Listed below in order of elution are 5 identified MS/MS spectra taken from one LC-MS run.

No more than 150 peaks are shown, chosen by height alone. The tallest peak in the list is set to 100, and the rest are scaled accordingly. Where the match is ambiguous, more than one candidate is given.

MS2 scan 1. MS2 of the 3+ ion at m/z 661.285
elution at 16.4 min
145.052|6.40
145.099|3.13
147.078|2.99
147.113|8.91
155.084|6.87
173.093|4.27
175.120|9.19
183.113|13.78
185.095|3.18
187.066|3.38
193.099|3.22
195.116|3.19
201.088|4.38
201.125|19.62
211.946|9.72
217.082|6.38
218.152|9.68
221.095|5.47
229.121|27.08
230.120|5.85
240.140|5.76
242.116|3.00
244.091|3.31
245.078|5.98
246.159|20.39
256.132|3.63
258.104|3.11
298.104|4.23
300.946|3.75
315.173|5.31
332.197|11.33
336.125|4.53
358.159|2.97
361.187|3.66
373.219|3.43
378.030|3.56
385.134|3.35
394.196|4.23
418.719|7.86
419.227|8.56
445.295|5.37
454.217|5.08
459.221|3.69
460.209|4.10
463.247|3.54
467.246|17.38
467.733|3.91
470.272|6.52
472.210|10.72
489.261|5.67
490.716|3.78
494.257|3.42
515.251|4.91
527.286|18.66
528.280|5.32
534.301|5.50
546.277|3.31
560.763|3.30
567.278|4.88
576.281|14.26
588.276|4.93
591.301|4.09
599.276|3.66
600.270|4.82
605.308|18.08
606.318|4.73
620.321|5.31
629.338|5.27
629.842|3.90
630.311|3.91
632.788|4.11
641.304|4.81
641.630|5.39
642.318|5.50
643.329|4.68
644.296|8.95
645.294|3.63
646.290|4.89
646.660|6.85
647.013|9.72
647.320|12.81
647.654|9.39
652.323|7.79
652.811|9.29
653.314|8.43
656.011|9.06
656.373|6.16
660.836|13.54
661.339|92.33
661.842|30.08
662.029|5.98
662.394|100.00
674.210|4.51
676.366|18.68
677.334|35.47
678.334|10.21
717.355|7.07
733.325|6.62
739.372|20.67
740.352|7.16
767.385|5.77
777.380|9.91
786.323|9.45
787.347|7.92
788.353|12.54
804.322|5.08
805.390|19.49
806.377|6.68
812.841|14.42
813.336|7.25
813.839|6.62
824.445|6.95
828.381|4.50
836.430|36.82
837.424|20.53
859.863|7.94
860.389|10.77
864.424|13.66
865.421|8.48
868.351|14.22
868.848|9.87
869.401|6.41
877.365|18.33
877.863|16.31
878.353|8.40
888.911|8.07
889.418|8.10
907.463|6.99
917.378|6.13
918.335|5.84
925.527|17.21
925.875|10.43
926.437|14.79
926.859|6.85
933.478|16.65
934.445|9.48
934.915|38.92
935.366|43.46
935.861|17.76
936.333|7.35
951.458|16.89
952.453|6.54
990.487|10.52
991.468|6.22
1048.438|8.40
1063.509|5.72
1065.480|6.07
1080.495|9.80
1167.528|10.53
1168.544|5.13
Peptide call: LDEC[Carbamidomethyl]C[Carbamidomethyl]HSESSTAC[Carbamidomethyl]LNAK (confidence 0.99)
Formula: C76H124N24O32S3; Explained intensity: 22%; Cleavages seen: 12 of 16; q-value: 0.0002; Peptide ends: one end was not made by the enzyme; Order not fixed by the main ion series: L1-D2, T11-A12, C13-L14
Peaks accounted for: y1 at 147.113, a2 at 201.125, y2 at 218.152, b2 at 229.121, y3-NH3 at 315.173, y3 at 332.197, b3 at 358.159, y5-NH3 at 588.276, y5 at 605.308, y12-NH3 2+ at 644.296, y12 2+ at 652.811, y12 2+ iso1 at 653.314, y7 at 777.380, y14-NH3 2+ at 804.322, y14 2+ at 812.841, y14 2+ iso1 at 813.336, y14 2+ iso2 at 813.839, y8 at 864.424, y8 iso1 at 865.421, y15-H2O 2+ at 868.351, y15-H2O 2+ iso1 at 868.848, y15 2+ at 877.365, y15 2+ iso1 at 877.863, b16 2+ at 918.335, y16-H2O 2+ at 925.875, y9-NH3 at 934.445, y9 at 951.458, y9 iso1 at 952.453, y10 at 1080.495, y11 at 1167.528

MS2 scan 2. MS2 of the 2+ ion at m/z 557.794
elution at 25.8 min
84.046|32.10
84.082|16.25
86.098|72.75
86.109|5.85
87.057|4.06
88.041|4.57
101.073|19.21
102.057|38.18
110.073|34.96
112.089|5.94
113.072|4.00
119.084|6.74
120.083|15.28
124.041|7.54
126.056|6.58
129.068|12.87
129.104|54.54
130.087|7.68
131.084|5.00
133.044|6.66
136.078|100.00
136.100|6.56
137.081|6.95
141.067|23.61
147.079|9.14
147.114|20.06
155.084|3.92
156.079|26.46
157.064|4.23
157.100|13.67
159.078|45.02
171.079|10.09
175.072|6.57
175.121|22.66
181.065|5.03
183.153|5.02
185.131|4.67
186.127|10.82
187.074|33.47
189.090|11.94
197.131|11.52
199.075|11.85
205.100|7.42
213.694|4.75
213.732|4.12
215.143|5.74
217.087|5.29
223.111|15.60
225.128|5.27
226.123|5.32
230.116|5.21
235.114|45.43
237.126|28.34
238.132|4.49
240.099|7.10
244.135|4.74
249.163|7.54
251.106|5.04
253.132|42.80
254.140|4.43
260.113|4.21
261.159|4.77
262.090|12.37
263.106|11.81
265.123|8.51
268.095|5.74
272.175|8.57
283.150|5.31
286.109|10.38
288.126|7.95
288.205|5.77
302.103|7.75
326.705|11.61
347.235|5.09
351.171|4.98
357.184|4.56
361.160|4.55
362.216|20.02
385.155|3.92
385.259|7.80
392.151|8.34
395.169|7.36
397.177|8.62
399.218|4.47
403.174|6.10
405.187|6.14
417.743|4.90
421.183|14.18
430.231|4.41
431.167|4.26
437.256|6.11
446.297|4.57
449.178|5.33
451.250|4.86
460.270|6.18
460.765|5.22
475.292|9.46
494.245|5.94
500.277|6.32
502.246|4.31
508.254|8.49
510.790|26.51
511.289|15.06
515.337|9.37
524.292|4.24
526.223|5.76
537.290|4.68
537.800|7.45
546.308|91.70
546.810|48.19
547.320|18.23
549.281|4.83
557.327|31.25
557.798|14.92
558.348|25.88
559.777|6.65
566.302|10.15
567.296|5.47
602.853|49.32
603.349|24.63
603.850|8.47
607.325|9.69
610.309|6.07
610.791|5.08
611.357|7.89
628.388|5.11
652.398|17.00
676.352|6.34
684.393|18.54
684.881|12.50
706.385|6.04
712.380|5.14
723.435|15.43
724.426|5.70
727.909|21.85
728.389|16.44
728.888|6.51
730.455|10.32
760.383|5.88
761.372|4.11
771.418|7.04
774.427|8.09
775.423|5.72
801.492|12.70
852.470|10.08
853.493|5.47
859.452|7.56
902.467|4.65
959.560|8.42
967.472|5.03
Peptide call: DFEAHNILR (confidence 0.90)
Formula: C49H75N15O15; Explained intensity: 21%; Cleavages seen: 7 of 8; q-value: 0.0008; Peptide ends: one end was not made by the enzyme; Order not fixed by the main ion series: N6-I7
Peaks accounted for: imm. E-H2O at 84.046, imm. L/I at 86.098, imm. N at 87.057, a1 at 88.041, imm. E at 102.057, imm. H at 110.073, imm. R-NH3 at 112.089, imm. F at 120.083, y1 at 175.121, a2 at 235.114, b2 at 263.106, y2 at 288.205, y5 2+ at 326.705, y6 2+ at 362.216, b3 at 392.151, b7-H2O 2+ at 405.187, y7-H2O 2+ at 417.743, y8 2+ at 500.277, y4 at 515.337, precursor-NH3 2+ at 549.281, y5 at 652.398, y6 at 723.435, y7 at 852.470

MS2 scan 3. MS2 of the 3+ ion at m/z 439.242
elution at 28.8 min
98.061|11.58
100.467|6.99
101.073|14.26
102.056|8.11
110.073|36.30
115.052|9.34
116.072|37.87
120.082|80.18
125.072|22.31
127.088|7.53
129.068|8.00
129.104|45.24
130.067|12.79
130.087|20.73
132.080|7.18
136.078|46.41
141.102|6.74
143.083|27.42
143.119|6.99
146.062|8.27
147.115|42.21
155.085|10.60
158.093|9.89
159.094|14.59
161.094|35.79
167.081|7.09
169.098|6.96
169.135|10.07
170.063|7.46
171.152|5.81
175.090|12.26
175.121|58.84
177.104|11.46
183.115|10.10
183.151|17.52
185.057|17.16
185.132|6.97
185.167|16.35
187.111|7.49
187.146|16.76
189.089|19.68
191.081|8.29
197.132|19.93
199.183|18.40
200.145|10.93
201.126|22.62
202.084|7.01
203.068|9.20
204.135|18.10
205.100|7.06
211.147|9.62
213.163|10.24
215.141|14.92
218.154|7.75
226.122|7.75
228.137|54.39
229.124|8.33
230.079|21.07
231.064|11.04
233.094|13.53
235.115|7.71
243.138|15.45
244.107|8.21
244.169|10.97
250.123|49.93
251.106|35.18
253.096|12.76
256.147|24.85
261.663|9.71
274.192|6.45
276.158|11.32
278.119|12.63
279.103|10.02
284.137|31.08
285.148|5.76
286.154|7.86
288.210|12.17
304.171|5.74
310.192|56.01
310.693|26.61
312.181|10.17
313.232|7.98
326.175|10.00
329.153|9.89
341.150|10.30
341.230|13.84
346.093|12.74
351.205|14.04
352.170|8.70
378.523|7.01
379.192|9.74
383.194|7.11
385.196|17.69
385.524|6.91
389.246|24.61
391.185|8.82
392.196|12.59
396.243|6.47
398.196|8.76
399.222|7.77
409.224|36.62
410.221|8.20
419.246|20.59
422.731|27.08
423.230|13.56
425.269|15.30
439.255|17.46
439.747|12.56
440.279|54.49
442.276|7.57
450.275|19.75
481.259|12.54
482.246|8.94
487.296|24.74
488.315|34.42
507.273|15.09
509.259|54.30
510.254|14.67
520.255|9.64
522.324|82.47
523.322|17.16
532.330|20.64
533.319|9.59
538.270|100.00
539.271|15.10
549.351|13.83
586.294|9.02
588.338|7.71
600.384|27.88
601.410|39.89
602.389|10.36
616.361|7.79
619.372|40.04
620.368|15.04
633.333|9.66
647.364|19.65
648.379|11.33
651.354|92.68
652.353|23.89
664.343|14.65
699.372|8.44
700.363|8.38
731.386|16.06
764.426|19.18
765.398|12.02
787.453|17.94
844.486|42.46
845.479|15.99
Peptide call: STPWGPAPPLHR (confidence 0.99)
Formula: C61H90N18O15; Explained intensity: 21%; Cleavages seen: 8 of 11; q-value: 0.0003; Peptide ends: one end was not made by the enzyme; Order not fixed by the main ion series: S1-T2, P3-W4, P6-A7
Peaks accounted for: imm. H at 110.073, y1-NH3 at 158.093, imm. W at 159.094, a2 at 161.094, y1 at 175.121, b2 at 189.089, internal-GPA at 226.122, y4 2+ at 261.663, y5 2+ at 310.192, y5 2+ iso1 at 310.693, y2 at 312.181, y3 at 425.269, y9-NH3 2+ at 507.273, internal-PWGPA at 509.259, y4 at 522.324, y4 iso1 at 523.322, y5 at 619.372, y7 at 787.453, y8 at 844.486

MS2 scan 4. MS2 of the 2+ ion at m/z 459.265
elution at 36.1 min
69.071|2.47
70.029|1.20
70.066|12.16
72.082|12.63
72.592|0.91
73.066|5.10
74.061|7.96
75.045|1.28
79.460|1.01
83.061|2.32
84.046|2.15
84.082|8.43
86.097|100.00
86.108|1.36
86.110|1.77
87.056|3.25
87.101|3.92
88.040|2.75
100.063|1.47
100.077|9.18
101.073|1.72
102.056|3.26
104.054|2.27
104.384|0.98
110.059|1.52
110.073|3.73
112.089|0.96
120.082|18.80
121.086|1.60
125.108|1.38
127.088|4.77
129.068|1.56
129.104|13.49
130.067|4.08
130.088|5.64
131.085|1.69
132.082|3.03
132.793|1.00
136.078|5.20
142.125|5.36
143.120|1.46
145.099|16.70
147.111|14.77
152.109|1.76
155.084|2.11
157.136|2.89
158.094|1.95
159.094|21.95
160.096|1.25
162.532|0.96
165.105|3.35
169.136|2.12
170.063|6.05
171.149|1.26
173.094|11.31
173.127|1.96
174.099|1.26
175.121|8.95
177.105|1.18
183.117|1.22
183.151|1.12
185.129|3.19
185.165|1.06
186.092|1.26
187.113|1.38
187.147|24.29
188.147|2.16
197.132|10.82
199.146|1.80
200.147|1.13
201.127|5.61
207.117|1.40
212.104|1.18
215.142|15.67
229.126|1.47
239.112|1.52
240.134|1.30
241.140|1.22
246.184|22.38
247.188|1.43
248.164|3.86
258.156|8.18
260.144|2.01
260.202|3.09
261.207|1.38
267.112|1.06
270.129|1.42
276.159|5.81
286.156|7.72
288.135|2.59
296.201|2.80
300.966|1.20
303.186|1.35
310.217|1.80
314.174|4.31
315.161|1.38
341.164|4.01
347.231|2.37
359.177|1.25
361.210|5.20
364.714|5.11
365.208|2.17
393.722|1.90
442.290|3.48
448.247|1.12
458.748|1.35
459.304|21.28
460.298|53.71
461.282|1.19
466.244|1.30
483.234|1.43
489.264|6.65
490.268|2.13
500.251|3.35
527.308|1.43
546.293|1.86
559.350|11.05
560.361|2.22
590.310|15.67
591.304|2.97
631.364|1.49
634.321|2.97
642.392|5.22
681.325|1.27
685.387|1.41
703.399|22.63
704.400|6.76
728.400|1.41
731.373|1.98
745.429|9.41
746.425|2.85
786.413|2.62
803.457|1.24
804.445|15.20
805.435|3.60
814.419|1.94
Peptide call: ATWVVDVK (confidence 0.98)
Formula: C43H68N10O12; Explained intensity: 24%; Cleavages seen: 5 of 7; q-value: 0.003; Peptide ends: one end was not made by the enzyme; Order not fixed by the main ion series: A1-T2
Peaks accounted for: imm. V at 72.082, imm. T at 74.061, imm. K-NH3 at 84.082, imm. D at 88.040, y1-H2O at 129.104, y1-NH3 at 130.088, a2 at 145.099, y1 at 147.111, b2-H2O at 155.084, imm. W at 159.094, imm. W iso1 at 160.096, b2 at 173.094, b2 iso1 at 174.099, y2 at 246.184, y2 iso1 at 247.188, internal-VVD at 314.174, b3-H2O at 341.164, b3 at 359.177, y3 at 361.210, internal-WVVD at 500.251, y5 at 559.350, y6-NH3 at 728.400, y6 at 745.429

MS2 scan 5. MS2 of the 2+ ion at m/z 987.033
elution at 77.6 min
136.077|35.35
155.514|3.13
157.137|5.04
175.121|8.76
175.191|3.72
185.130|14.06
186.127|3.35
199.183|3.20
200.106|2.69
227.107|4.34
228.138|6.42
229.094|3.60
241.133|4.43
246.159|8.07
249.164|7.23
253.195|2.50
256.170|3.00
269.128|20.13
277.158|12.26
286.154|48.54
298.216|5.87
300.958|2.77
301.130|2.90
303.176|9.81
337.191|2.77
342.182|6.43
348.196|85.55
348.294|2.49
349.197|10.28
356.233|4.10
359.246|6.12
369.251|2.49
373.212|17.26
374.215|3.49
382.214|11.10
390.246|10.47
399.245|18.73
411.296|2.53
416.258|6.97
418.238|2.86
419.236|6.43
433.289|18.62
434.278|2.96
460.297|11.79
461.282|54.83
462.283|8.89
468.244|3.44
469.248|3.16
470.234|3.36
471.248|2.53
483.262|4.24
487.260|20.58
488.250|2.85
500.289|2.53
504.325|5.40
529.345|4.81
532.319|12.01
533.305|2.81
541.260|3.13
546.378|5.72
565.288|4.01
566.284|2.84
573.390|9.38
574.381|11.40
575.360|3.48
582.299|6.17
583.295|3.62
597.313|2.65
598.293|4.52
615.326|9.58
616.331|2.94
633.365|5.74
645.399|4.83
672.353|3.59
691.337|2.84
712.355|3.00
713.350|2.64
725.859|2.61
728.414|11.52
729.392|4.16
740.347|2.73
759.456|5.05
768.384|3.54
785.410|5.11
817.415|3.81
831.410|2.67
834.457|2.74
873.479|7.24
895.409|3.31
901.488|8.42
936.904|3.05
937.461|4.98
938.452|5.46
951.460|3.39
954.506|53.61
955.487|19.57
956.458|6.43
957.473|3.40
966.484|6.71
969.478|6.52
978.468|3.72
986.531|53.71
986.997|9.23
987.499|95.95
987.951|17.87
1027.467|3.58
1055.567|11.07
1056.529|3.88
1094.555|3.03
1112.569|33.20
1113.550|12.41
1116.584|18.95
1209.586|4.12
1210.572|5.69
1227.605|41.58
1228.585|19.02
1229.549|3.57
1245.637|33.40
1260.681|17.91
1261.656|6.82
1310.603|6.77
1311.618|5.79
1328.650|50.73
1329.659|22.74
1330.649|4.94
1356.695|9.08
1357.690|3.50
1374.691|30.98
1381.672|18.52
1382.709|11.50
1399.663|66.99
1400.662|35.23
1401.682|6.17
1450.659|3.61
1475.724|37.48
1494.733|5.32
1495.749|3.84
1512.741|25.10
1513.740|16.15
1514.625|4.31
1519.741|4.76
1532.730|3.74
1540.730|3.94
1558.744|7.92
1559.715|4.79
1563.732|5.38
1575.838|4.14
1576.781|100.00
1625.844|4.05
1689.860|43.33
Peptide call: ALYLIATN[Deamidated]GTPELQNPEK (confidence 0.95)
Formula: C88H141N21O30; Explained intensity: 47%; Cleavages seen: 14 of 17; Order not fixed by the main ion series: A1-L2, P16-K18
Peaks accounted for: imm. Y at 136.077, a2 at 157.137, b2 at 185.130, internal-PE at 227.107, internal-LY-CO at 249.164, internal-LY at 277.158, internal-LIA at 298.216, b3 at 348.196, b3 iso1 at 349.197, y3 at 373.212, y3 iso1 at 374.215, a4 at 433.289, b4 at 461.282, b4 iso1 at 462.283, y4-H2O at 469.248, y4-NH3 at 470.234, y4 at 487.260, y5-H2O at 597.313, y5-NH3 at 598.293, y5 at 615.326, y5 iso1 at 616.331, b6 at 645.399, y13-H2O 2+ at 691.337, y6 at 728.414, b9-NH3 at 901.488, y8-NH3 at 937.461, y8 at 954.506, y9 at 1055.567, y10-H2O at 1094.555, y10 at 1112.569, b11 at 1116.584, y11-H2O at 1209.586, y11-NH3 at 1210.572, y11 at 1227.605, b12-NH3 at 1228.585, b12 at 1245.637, y12-H2O at 1310.603, y12-H2O iso1 at 1311.618, y12 at 1328.650, y12 iso1 at 1329.659, y13-H2O at 1381.672, y13 at 1399.663, y13 iso1 at 1400.662, y14-H2O at 1494.733, y14-H2O iso1 at 1495.749, y14 at 1512.741, y14 iso1 at 1513.740, y15 at 1625.844

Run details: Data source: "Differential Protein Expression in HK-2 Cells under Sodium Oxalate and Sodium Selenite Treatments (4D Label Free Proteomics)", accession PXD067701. Sample species: Homo sapiens. Human proximal tubular HK-2 cells were exposed to sodium oxalate (with sodium selenite also studied) to investigate oxalate-induced injury and ferroptosis by label-free proteomics. These runs hold untreated HK-2 cells and sodium oxalate-treated cells, three replicates each. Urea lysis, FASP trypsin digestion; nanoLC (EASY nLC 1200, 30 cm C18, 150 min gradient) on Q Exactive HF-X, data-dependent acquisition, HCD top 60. The enzyme used for digestion was trypsin. Spectra were acquired by HCD fragmentation.